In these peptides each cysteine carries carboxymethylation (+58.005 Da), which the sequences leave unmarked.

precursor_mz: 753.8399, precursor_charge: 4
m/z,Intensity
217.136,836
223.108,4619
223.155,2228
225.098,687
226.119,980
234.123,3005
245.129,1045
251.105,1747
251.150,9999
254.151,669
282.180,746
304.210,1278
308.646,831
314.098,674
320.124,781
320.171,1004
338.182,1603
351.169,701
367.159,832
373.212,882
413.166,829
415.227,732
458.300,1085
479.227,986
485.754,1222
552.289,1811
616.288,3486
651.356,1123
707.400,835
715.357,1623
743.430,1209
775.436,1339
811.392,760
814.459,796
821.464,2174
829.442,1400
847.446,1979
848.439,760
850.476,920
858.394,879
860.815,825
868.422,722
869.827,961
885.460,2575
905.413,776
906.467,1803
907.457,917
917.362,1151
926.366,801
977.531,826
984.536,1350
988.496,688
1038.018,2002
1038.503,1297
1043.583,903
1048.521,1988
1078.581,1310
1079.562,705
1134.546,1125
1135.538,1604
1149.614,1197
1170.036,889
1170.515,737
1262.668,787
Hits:
- LHSYSSPTFCDHCGSLLYGLVHQGM[Oxidation]K - probable, 90%
Calculated mass: 3011.3252 Da; Share of listed intensity explained: 41%; Bonds covered: 10 of 25; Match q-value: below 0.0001; Measured neutral mass: 3011.330 Da; Order not shown by the fragments: L1-H2, Y4-S15, G19-L20, G24-K26
Marked peaks:
351.169 y3
479.227 y4
616.288 y5
308.646 y5²⁺
715.357 y6
885.460 y8
1048.521 y9
251.150 b2
338.182 b3
869.827 b15²⁺
926.366 b16²⁺
415.227 y4-CH4SO
552.289 y5-CH4SO
651.356 y6-CH4SO
821.464 y8-CH4SO
320.171 b3-H2O
860.815 b15-H2O²⁺
917.362 b16-H2O²⁺
223.155 a2

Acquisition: The study covers Callithrix jacchus and Mus musculus. Sample conditions: health: normal; time: adult; extract: postsynaptic density fraction. Digestion was done with trypsin. These are HCD spectra acquired on Q Exactive HF-X.